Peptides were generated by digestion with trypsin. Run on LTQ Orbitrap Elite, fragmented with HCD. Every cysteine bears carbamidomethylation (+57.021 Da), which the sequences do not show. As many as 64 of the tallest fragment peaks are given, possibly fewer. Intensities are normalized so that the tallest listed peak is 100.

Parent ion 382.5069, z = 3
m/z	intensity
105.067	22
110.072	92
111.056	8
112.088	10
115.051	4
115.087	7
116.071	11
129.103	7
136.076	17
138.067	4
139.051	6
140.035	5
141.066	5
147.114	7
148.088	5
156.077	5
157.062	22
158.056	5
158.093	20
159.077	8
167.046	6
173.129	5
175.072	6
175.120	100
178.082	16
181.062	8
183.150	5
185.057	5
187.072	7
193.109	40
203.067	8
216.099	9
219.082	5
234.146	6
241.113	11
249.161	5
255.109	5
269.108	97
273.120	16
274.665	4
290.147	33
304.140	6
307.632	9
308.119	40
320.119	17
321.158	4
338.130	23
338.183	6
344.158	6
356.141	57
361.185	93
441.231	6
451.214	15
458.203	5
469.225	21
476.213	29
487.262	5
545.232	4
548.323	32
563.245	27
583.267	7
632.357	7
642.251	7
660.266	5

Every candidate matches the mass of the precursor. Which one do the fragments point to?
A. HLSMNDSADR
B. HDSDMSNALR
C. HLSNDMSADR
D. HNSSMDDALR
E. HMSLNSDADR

Chosen: E (HMSLNSDADR).

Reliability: confident, 99%
Fragment matches: 175.120 [y1] | 290.147 [y2] | 361.185 [y3] | 476.213 [y4] | 563.245 [y5] | 269.108 [b2] | 356.141 [b3] | 469.225 [b4] | 583.267 [b5] | 158.093 [y1-NH3] | 273.120 [y2-NH3] | 344.158 [y3-NH3] | 458.203 [y4-H2O] | 545.232 [y5-H2O] | 660.266 [y6-NH3] | 338.130 [b3-H2O] | 451.214 [b4-H2O] | 241.113 [a2] | 441.231 [a4] | 159.077 [internal DA-CO] | 175.072 [internal SD-CO] | 185.057 [internal SD-H2O] | 187.072 [internal DA] | 203.067 [internal SD] | 219.082 [internal MS] | 110.072 [imm(H)] | 112.088 [imm(R-NH3)]